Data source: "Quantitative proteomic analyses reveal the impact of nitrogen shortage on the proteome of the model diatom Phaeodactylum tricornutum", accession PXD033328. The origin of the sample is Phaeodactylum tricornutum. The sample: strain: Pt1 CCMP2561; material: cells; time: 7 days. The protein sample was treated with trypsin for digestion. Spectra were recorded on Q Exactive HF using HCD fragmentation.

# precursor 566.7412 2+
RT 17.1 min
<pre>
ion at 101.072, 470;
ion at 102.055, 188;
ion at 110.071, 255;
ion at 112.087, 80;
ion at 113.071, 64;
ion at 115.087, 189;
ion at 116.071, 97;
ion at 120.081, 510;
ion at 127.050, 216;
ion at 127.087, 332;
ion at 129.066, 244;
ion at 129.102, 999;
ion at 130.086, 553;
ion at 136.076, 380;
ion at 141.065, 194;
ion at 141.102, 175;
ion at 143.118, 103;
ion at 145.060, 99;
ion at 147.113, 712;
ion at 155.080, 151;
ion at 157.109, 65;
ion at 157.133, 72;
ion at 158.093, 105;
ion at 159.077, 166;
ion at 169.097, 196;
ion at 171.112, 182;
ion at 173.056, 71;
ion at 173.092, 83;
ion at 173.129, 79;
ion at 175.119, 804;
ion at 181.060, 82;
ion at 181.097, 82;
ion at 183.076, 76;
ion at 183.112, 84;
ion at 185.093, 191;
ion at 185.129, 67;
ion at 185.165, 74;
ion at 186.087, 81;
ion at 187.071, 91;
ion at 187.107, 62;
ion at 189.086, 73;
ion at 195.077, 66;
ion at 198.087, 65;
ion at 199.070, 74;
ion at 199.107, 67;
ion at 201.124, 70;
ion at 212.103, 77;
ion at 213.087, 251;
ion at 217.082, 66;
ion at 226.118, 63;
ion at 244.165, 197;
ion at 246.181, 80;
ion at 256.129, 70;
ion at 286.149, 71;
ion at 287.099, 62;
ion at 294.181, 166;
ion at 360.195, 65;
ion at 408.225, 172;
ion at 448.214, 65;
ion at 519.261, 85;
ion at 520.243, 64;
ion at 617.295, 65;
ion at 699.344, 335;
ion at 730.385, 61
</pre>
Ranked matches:
1. GDNM(ox)YQNFK (confident)
Modified residues: oxidation on M4
Elemental formula: C48H69N13O17S
Precursor error: +2.1 ppm
Cleavages seen: 6 of 8
Protein match: PsbP C-terminal domain-containing protein (PTTT1_LOCUS44859, A0A8J9T4G4)
Fragment ions:
<pre>
ion at 101.072, 470 immonium Q;
ion at 102.055, 188 ?;
ion at 110.071, 255 ?;
ion at 112.087, 80 ?;
ion at 113.071, 64 ?;
ion at 115.087, 189 ?;
ion at 116.071, 97 ?;
ion at 120.081, 510 immonium F;
ion at 127.050, 216 ?;
ion at 127.087, 332 ?;
ion at 129.066, 244 ?;
ion at 129.102, 999 y1-H2O;
ion at 130.086, 553 y1-NH3;
ion at 136.076, 380 immonium Y;
ion at 141.065, 194 ?;
ion at 141.102, 175 ?;
ion at 143.118, 103 ?;
ion at 145.060, 99 a2;
ion at 147.113, 712 y1;
ion at 155.080, 151 ?;
ion at 157.109, 65 ?;
ion at 157.133, 72 ?;
ion at 158.093, 105 ?;
ion at 159.077, 166 ?;
ion at 169.097, 196 ?;
ion at 171.112, 182 ?;
ion at 173.056, 71 b2;
ion at 173.092, 83 ?;
ion at 173.129, 79 ?;
ion at 175.119, 804 ?;
ion at 181.060, 82 ?;
ion at 181.097, 82 ?;
ion at 183.076, 76 ?;
ion at 183.112, 84 ?;
ion at 185.093, 191 ?;
ion at 185.129, 67 ?;
ion at 185.165, 74 ?;
ion at 186.087, 81 ?;
ion at 187.071, 91 ?;
ion at 187.107, 62 ?;
ion at 189.086, 73 ?;
ion at 195.077, 66 ?;
ion at 198.087, 65 ?;
ion at 199.070, 74 ?;
ion at 199.107, 67 ?;
ion at 201.124, 70 ?;
ion at 212.103, 77 ?;
ion at 213.087, 251 ?;
ion at 217.082, 66 ?;
ion at 226.118, 63 ?;
ion at 244.165, 197 ?;
ion at 246.181, 80 ?;
ion at 256.129, 70 ?;
ion at 286.149, 71 ?;
ion at 287.099, 62 b3;
ion at 294.181, 166 y2;
ion at 360.195, 65 ?;
ion at 408.225, 172 y3;
ion at 448.214, 65 ?;
ion at 519.261, 85 y4-NH3;
ion at 520.243, 64 ?;
ion at 617.295, 65 ?;
ion at 699.344, 335 y5;
ion at 730.385, 61 ?
</pre>